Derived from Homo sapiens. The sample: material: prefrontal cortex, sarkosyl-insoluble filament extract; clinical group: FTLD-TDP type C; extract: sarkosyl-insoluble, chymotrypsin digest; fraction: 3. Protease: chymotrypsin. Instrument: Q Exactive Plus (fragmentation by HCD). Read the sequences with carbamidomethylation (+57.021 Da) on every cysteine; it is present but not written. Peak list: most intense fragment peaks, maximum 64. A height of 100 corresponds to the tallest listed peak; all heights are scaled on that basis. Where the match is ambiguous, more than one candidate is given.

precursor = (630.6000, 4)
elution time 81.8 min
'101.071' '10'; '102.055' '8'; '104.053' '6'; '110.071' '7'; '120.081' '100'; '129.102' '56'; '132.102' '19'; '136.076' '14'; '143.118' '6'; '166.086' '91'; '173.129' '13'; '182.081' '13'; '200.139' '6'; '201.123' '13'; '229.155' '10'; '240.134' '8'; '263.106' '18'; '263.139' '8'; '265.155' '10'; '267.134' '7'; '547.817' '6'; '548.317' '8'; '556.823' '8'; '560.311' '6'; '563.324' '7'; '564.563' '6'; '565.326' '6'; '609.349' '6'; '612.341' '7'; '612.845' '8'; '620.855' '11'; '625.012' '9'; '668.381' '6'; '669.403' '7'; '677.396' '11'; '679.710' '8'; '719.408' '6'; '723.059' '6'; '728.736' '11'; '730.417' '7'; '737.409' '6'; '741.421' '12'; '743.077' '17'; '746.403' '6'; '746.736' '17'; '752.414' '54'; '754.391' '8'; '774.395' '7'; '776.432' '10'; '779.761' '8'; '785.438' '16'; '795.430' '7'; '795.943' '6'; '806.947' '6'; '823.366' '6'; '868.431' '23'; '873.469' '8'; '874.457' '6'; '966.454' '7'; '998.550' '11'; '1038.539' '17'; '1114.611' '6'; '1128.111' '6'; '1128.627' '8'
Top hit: KIIRTNEKEQLQGLNDRFAVF
Estimated confidence: 99%
Mods: none | Calculated mass: 2518.3656 Da | Mass error: +2.1 ppm | Cleavages seen: 10 of 20 | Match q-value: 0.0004 | Protein's organism: Homo sapiens | Neutral mass: 2518.371 Da | Order taken from the database: K1-E9, G13-L14, D16-R17
Peaks accounted for: imm(Q) = 101.071 | imm(E) = 102.055 | imm(F) = 120.081 | y1 = 166.086 | y2 = 265.155 | b9-18^2 = 547.817 | b9-17^2 = 548.317 | b9^2 = 556.823 | b10-17^2 = 612.341 | b10-17^2 isotope = 612.845 | b10^2 = 620.855 | b11^2 = 677.396 | b17^3 = 679.710 | b18^3 = 728.736 | b12^2 = 741.421 | b19^3 = 752.414 | y6 = 754.391 | b20^3 = 785.438 | y7 = 868.431 | y9 = 1038.539 | b19^2 = 1128.111